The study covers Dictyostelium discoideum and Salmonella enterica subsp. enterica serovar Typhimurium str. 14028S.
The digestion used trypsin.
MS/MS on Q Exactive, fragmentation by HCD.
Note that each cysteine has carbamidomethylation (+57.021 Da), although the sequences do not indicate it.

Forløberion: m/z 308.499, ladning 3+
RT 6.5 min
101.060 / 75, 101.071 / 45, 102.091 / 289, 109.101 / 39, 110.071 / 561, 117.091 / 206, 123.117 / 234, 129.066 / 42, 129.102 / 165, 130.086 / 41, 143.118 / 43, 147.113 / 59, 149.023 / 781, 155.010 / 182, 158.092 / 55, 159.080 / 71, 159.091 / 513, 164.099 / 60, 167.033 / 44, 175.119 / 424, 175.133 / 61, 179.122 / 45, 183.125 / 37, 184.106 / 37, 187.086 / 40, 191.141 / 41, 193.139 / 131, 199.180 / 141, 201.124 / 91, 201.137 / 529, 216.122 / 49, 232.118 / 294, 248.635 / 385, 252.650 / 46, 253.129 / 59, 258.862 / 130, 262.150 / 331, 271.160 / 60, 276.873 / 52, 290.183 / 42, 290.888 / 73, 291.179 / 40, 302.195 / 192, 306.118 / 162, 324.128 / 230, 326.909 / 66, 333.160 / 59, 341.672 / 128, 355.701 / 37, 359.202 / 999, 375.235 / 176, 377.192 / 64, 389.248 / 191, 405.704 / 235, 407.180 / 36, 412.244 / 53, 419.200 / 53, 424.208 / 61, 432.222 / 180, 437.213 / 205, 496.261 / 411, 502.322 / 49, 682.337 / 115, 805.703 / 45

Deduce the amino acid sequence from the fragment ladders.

In neutral form, the 3+ precursor at m/z 308.499 has a mass of 922.475 Da.

The y series goes from the C-terminus, and its starting value is water plus a proton (19.018):
y1 175.119: +156.101 = R
y2 262.150: +87.031 = S
y3 359.202: +97.052 = P
y4 496.261: +137.059 = H
y5 682.337: +186.076 = W
Delta mass, final y ion to intact peptide (MH+): 241.15 = a gap consistent with L/I + Q

Putting the steps together: {241.15}WHPSR. This is not a full sequence.

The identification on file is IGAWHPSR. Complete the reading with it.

241.15 Da is IGA, whose residues add up to 241.143.
Peptide mass: 922.477 Da (calculated).

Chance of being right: 0.99
Labelled peaks:
* 101.071 = internal-GA-CO
* 110.071 = immonium H
* 129.066 = internal-GA
* 143.118 = a2
* 158.092 = y1-NH3
* 159.091 = immonium W
* 175.119 = y1
* 248.635 = y4^2+
* 262.150 = y2
* 333.160 = y5-NH3^2+
* 341.672 = y5^2+
* 359.202 = y3
* 377.192 = y6^2+
* 405.704 = y7^2+
* 496.261 = y4
* 682.337 = y5